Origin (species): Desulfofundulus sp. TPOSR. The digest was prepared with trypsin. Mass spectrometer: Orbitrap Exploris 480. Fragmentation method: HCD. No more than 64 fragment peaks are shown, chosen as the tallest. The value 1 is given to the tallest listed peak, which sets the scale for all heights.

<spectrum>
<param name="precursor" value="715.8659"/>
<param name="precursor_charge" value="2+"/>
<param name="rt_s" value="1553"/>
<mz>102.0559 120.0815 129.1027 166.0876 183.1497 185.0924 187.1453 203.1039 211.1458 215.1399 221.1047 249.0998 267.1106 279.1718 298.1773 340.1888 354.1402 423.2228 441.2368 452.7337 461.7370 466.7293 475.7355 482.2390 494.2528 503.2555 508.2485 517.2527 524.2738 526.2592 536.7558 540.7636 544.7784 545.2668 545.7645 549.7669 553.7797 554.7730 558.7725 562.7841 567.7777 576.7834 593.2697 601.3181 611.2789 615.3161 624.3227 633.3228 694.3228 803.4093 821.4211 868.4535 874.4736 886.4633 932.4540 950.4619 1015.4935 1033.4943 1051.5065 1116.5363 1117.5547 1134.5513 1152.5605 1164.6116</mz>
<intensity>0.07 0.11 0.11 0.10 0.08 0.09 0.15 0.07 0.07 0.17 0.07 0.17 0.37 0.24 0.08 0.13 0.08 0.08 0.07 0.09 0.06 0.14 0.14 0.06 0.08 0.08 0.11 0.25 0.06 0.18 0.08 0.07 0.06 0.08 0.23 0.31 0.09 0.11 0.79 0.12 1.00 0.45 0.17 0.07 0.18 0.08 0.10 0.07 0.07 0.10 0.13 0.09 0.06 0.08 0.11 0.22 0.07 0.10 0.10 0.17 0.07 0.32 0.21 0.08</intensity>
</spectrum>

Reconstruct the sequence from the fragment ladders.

The precursor appears at m/z 715.8659 with charge 2+; its neutral mass is 1429.717 Da.

In the y series, reading runs from the C-terminus and begins at water plus a proton (19.018):
y1 166.0876: +147.0698 = F
y2 279.1718: +113.0842 = L/I
y 1164.6116: +885.4398 = a gap (residues unknown)
Last y -> MH+ (whole peptide): 266.11 = possibly E + H

Series: b; read from: N-terminus; start: a proton (1.007):
b2 267.1106: +266.1033 = possibly E + H
b3 354.1402: +87.0296 = S
b4 482.2390: +128.0988 = K
b5 611.2789: +129.0399 = E
b7 821.4211: +210.1422 = possibly L/I + P
b8 950.4619: +129.0408 = E
b9 1051.5065: +101.0446 = T
b10 1152.5605: +101.0540 = T
Delta (MH+ - H2O - last b): 260.15 = possibly F + L/I

Reading, N- to C-terminus: [266.1033 Da]SKE[210.1422 Da]ETTLF (unresolved stretches are given as masses). L is written for L/I.

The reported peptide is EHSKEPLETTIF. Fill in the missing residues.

The gap of 266.1033 is EH, calculated 266.102.
The gap of 210.1422 is PL, calculated 210.137.
The whole peptide comes to 1429.709 Da, against 1429.717 measured.

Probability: 99%
What each peak is: a1 at 102.06, imm. F at 120.08, y1 at 166.09, internal PL-CO at 183.15, internal TT-H2O at 185.09, internal TI-CO at 187.15, internal TT at 203.10, internal PL at 211.15, internal TI at 215.14, b2-H2O at 249.10, b2 at 267.11, y2 at 279.17, internal EPL at 340.19, b3 at 354.14, internal PLET at 441.24, b8-H2O++ at 466.73, b8++ at 475.74, b4 at 482.24, b9-H2O++ at 517.25, b9++ at 526.26, b10-H2O++ at 567.78, b10++ at 576.78, b5-H2O at 593.27, b5 at 611.28, b11-H2O++ at 624.32, b11++ at 633.32, b7-H2O at 803.41, b7 at 821.42, b8-H2O at 932.45, b8 at 950.46, b9-H2O at 1033.49, b9 at 1051.51, b10-H2O at 1134.55, b10 at 1152.56, y10 at 1164.61